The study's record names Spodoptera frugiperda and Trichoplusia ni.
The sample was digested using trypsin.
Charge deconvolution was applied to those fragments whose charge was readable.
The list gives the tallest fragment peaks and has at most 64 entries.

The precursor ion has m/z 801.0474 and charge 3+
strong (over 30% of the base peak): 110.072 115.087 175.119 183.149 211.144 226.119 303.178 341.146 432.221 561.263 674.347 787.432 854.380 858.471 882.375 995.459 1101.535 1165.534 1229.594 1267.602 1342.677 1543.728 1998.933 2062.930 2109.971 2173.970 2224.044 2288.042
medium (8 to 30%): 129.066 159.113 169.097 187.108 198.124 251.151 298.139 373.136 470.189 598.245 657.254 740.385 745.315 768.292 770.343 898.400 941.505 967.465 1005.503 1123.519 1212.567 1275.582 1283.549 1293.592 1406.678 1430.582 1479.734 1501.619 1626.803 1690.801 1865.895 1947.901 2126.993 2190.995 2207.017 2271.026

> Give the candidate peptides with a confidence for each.
LPQDEQFHLQC[+57.0215]M[+15.9949]ALLEEGAR (prob. 99%)

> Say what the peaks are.
674.35 = y6 | 561.26 = y5 | 110.07 = immonium H | 2224.04 = y19-64 | 226.12 = internal-PQ | 2288.04 = y19 | 1101.54 = y10-64 | 787.43 = y7 | 183.15 = a2 | 1229.59 = y11-64 | 995.46 = b8 | 858.47 = y8 | 1998.93 = y17-64 | 303.18 = y3 | 432.22 = y4 | 2062.93 = y17 | 2173.97 = y18-17 | 175.12 = y1 | 341.15 = internal-PQD | 1165.53 = y10 | 1342.68 = y12-64 | 211.14 = b2 | 1543.73 = y13 | 1293.59 = y11 | 198.12 = internal-PQ-28 | 2191.00 = y18 | 2126.99 = y18-64 | 941.51 = y9-64 | 129.07 = internal-GA | 1275.58 = y11-18 | 1406.68 = y12 | 967.47 = a8 | 745.32 = internal-PQDEQF | 373.14 = internal-QDE | 1626.80 = y14-64 | 2271.03 = y19-17 | 1005.50 = y9 | 470.19 = internal-PQDE | 251.15 = internal-HL | 1479.73 = y13-64 | 1947.90 = y16 | 1690.80 = y14 | 598.25 = internal-PQDEQ